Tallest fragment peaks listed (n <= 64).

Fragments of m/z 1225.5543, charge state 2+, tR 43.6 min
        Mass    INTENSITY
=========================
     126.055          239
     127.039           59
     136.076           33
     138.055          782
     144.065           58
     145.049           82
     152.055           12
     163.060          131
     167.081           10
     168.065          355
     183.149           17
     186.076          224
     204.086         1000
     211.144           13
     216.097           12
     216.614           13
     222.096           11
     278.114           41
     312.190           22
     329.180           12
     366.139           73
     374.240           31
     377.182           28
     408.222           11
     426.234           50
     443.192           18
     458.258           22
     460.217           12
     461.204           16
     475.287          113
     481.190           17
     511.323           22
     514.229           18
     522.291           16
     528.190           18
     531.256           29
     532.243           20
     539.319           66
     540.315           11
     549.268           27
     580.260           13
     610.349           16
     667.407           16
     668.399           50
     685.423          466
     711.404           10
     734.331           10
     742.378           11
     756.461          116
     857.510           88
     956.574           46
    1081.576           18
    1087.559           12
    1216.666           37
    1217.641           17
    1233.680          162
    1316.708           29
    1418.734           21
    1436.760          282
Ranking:
1) YN[+1216.4229]VTAPITNLK [highly likely, 90%]
Modified residues: an N-glycan of composition HexNAc2Hex5 on N2; Matched intensity: 83%; Source protein: Peptidase S53 domain-containing protein (PROFUN_00982, A0A2P6N4C6); Species: Planoprotostelium fungivorum
Fragment annotation: {"oxonium HexNAc": 204.086, "oxonium HexNAc fragment": 138.055, "y6": 685.423, "oxonium HexNAc-2H2O": 168.065, "Y1": 1436.760, "oxonium HexNAc-H2O": 186.076, "Y0": 1233.680, "y7": 756.461, "y4": 475.287, "y8": 857.510, "oxonium HexHexNAc": 366.139, "PITNL internal": 539.319, "oxonium HexNAc fragment": 144.065, "PITN internal": 426.234, "y6-NH3": 668.399, "y9": 956.574, "b2": 278.114, "imm Y": 136.076, "y3": 374.240, "b5-H2O": 531.256, "b3": 377.182, "b5": 549.268, "y4-NH3": 458.258, "PIT internal": 312.190, "b5-NH3": 532.243, "oxonium Hex2HexNAc": 528.190, "PI-CO internal": 183.149, "b4-NH3": 461.204, "PI internal": 211.144, "b4-H2O": 460.217, "ITN internal": 329.180, "TN internal": 216.097, "b7-NH3": 742.378}

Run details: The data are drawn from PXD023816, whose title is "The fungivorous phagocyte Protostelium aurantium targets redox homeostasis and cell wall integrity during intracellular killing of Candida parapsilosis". Species in the dataset: Lodderomyces parapsilosis and Planoprotostelium fungivorum. Sample conditions: material: amoeba trophozoite cytoplasmic granules; medium: 2 mM phosphate buffer with Candida parapsilosis as food; extract: 2% acetic acid extract of membrane pellet, 10 kDa concentrated. The protease used was trypsin. Spectra from Q Exactive HF.